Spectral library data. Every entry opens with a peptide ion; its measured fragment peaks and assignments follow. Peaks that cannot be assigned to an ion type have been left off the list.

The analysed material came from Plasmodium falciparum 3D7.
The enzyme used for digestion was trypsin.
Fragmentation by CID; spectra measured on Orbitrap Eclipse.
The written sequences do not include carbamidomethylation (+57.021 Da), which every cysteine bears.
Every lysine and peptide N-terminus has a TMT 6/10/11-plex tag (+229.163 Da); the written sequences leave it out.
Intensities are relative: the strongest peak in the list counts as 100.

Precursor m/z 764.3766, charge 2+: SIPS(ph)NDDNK
230.17, 6 tag ion
289.21, 4 a1
317.20, 20 b1
376.28, 2 y1
402.29, 14 a2
412.28, 8 b2-H2O
430.29, 58 b2
473.29, 3 y2-NH3
490.32, 33 y2
500.75, 2 y7-H3PO4++
557.29, 1 y8-H3PO4++
596.36, 5 b4-H3PO4
605.35, 18 y3
720.37, 1 y4
755.37, 13 precursor-H2O++
825.43, 11 b6-H3PO4
834.42, 6 y5
903.44, 3 y6-H3PO4
923.41, 5 b6
940.46, 25 b7-H3PO4
1000.49, 100 y7-H3PO4
1038.43, 8 b7
1054.50, 2 b8-H3PO4
1098.47, 31 y7
1113.57, 4 y8-H3PO4
Assignment confidence: 99%

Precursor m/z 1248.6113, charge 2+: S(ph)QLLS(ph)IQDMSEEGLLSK
463.31, 32 y2
576.39, 23 y3
638.31, 23 b3
746.50, 42 y5
751.40, 67 b4
820.42, 30 b5-H3PO4
875.54, 24 y6
933.50, 42 b6-H3PO4
1091.62, 34 y8
1176.59, 53 b8-H3PO4
1177.59, 56 b8-H3PO4 13C
1222.66, 88 y9
1223.66, 100 y9 13C
1337.68, 30 y10
1338.69, 41 y10 13C
1465.74, 33 y11
1578.82, 22 y12
1579.83, 38 y12 13C
1647.85, 35 y13-H3PO4
1648.85, 63 y13-H3PO4 13C
1745.82, 21 y13
Assignment confidence: 99%

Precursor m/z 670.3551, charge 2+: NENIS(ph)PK
230.17, 11 tag ion
344.21, 9 b1
376.28, 14 y1
445.26, 4 a2
473.26, 20 b2
473.33, 100 y2
542.35, 8 y3-H3PO4
587.30, 14 b3
655.43, 7 y4-H3PO4
672.39, 2 a4
700.38, 7 b4
769.40, 68 b5-H3PO4
769.48, 8 y5-H3PO4
866.46, 4 b6-H3PO4
867.46, 10 y5
898.52, 3 y6-H3PO4
Assignment confidence: 99%

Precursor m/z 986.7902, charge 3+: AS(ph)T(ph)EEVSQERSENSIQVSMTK
370.23, 13 b2-H3PO4
376.28, 16 y1
477.32, 31 y2
551.24, 14 b3-H3PO4
608.36, 23 y3
680.29, 20 b4-H3PO4
695.40, 98 y4
794.46, 53 y5
804.93, 43 y12++
809.33, 24 b5-H3PO4
869.45, 17 y13++
907.30, 28 b5
908.40, 23 b6-H3PO4
918.87, 14 b13++
922.52, 73 y6
933.48, 16 y14++
968.49, 16 y15-NH3++
977.00, 100 y15++
1006.37, 29 b6
1009.92, 35 b15-H2O++
1026.53, 75 y16++
1033.97, 29 b16-H3PO4++
1035.61, 20 y7
1082.95, 37 b16++
1091.05, 61 y17++
1122.64, 22 y8
1123.48, 11 b8-H3PO4
1132.49, 58 b17++
1146.57, 18 y18-H2O++
1155.58, 90 y18++
1167.00, 22 b18-H2O++
1197.10, 30 y19-H3PO4++
1232.52, 19 b19-H2O++
1236.68, 27 y9
1252.53, 10 b9-H3PO4
1283.04, 19 b20-H2O++
1452.76, 11 y11
Assignment confidence: 99%